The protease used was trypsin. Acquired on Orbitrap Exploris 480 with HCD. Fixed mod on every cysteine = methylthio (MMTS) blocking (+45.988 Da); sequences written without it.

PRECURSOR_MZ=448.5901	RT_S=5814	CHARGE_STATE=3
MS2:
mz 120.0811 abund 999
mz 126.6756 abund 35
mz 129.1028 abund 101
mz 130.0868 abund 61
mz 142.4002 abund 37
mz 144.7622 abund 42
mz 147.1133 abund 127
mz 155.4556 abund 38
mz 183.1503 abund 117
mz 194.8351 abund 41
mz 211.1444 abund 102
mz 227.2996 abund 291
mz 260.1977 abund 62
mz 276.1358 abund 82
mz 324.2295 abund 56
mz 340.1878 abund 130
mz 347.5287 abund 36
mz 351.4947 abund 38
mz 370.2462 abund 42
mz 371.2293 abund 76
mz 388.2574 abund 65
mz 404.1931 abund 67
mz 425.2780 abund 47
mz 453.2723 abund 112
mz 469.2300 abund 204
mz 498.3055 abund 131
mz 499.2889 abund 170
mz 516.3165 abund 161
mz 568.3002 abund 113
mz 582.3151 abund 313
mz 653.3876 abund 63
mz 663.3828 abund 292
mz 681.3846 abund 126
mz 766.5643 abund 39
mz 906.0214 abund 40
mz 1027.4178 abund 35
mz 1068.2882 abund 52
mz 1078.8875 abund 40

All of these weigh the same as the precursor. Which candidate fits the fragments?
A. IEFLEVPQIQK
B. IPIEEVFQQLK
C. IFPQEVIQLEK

(B)

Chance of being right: 99%
What each peak is:
147.1133  y1 +K
260.1977  y2 +L
388.2574  y3 +Q
516.3165  y4 +Q
663.3828  y5 +F
211.1444  b2 +IP
324.2295  b3 +I
453.2723  b4 +E
582.3151  b5 +E
681.3846  b6 +V
129.1028  y1-H2O
130.0868  y1-NH3
370.2462  y3-H2O
371.2293  y3-NH3
498.3055  y4-H2O
499.2889  y4-NH3
183.1503  a2
425.2780  a4
653.3876  a6
276.1358  int FQ
340.1878  int PIE
404.1931  int FQQ
469.2300  int PIEE
568.3002  int PIEEV
120.0811  imm. F